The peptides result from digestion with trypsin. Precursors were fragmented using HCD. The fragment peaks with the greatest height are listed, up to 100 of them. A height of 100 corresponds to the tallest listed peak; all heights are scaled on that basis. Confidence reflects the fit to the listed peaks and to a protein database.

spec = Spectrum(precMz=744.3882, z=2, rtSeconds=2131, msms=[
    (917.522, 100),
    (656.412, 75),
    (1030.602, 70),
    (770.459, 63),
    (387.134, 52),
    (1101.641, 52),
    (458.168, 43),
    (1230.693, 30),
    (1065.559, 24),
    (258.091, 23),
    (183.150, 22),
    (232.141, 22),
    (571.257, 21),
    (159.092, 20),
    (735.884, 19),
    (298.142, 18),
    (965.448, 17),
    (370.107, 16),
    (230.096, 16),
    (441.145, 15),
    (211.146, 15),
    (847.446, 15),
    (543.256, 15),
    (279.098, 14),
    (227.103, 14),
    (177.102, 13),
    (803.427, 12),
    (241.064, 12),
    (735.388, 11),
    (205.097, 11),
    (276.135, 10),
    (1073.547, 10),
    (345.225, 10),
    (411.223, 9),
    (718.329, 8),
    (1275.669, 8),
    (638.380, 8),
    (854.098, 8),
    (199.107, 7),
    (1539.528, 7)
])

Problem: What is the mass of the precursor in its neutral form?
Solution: Subtract 1.00728 from the m/z and multiply the result by 2: 1486.762 Da.

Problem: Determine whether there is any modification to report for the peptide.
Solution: Yes. Reportable: carbamidomethylation on C1.

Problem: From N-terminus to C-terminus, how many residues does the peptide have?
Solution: The peptide has 13 residues.

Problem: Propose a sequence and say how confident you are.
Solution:
1) C(cam)PEALFNPTLIGR (prob. 99%)

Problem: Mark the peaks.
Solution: 199.11 (int. PT) | 227.10 (int. PE) | 230.10 (a2+) | 232.14 (y2+) | 258.09 (b2+) | 298.14 (int. PEA) | 345.23 (y3+) | 387.13 (b3+) | 411.22 (int. PEAL) | 458.17 (b4+) | 571.26 (b5+) | 656.41 (y6+) | 718.33 (b6+) | 735.39 (p-H2O++) | 735.88 (p-NH3++) | 770.46 (y7+) | 917.52 (y8+) | 1030.60 (y9+) | 1101.64 (y10+) | 1230.69 (y11+)